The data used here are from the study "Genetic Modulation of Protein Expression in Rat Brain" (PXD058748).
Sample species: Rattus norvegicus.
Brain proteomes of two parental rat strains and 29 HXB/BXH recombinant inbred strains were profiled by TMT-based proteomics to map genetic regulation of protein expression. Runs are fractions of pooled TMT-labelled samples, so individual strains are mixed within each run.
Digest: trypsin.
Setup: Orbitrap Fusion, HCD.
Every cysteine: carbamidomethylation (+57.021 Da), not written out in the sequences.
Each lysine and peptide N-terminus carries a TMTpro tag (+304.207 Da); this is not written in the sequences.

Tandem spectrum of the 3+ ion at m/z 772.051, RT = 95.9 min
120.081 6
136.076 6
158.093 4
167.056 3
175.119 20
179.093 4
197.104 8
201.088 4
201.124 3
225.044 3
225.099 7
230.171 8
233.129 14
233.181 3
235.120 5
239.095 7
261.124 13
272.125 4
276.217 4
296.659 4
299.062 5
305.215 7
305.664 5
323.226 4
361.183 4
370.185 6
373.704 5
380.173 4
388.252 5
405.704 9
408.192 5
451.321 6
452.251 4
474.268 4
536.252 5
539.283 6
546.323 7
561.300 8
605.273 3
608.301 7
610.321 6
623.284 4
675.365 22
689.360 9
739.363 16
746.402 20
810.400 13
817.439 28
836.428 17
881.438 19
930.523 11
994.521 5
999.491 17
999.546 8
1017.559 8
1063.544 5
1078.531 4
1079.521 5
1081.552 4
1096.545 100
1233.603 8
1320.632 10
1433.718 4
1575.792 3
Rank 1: M[+15.9949]SAEAALSHPYFQSLGER
Reliability: 90%
Modifications: oxidation on M1; Formula: C95[13C]7H157N25[15N]2O32S; From protein: Cyclin-dependent kinase 18 (Cdk18, O35832); Location: 391-408; Taxon: Rattus norvegicus; Order taken from the database: G16-E17
Labelled peaks: 1096.545 is y_9 | 817.439 is b_6-CH4SO | 675.365 is b_4-CH4SO | 175.119 is y_1 | 746.402 is b_5-CH4SO | 881.438 is b_6 | 999.491 is y_8 | 836.428 is y_7 | 739.363 is b_4 | 233.129 is int. PY-CO | 810.400 is b_5 | 261.124 is int. PY | 930.523 is b_7-CH4SO | 1320.632 is y_11 | 689.360 is y_6 | 197.104 is int. SH-CO | 1017.559 is b_8-CH4SO | 561.300 is y_5 | 1233.603 is y_10 | 225.099 is int. SH | 608.301 is y_10-H2O++ | 546.323 is b_3-CH4SO | 305.215 is intact tag | 539.283 is b_2 | 610.321 is b_3 | 136.076 is imm. Y | 120.081 is imm. F | 1063.544 is b_8-H2O | 536.252 is int. PYFQ | 235.120 is int. HP | 994.521 is b_7 | 1079.521 is y_9-NH3 | 408.192 is int. PYF | 623.284 is int. PYFQS | 361.183 is y_3 | 201.088 is int. AE | 1078.531 is y_9-H2O | 474.268 is y_4 | 158.093 is y_1-NH3 | 1081.552 is b_8 | 452.251 is b_1 | 1433.718 is y_12 | 272.125 is int. AEA | 1575.792 is y_14 | 201.124 is int. LS